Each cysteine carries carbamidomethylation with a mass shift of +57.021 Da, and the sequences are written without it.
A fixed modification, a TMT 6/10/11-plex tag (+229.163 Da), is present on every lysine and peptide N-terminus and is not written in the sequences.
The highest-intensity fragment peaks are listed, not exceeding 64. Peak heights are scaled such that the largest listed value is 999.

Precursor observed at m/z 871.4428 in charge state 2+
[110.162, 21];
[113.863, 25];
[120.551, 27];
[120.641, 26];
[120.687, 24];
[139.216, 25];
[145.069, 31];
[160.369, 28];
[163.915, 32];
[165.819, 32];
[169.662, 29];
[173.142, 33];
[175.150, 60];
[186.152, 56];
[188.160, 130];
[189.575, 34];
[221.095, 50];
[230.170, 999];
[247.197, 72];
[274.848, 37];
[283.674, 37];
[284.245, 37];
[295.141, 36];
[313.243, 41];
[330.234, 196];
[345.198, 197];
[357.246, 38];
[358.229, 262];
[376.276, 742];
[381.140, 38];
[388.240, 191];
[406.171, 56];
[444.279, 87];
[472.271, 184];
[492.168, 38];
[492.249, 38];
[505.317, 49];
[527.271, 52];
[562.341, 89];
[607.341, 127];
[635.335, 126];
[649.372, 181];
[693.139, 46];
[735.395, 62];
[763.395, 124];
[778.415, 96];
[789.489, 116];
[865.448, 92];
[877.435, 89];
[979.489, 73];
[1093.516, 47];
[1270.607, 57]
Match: QNYQNSESGEK [firm, 99%]
Precursor mass error: +1.5 ppm | Bond coverage: 10 of 10 | Observed mass: 1740.871 Da | Peptide ends: one end was not made by the enzyme
Fragment matches:
cleaved tag: 230.170
a1+: 330.234
b1+: 358.229
y1+: 376.276
internal NYQ: 406.171
a2+: 444.279
b2+: 472.271
y2+: 505.317
y3+: 562.341
a3+: 607.341
b3+: 635.335
y4+: 649.372
a4+: 735.395
b4+: 763.395
y5+: 778.415
y6+: 865.448
b5+: 877.435
y7+: 979.489
b7+: 1093.516
y9+: 1270.607

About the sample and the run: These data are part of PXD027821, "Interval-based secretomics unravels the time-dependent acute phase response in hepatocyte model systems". Source species: Homo sapiens. Sample details: material: secretome (cell culture supernatant). Peptides were produced with trypsin as the protease. The instrument used was Q Exactive.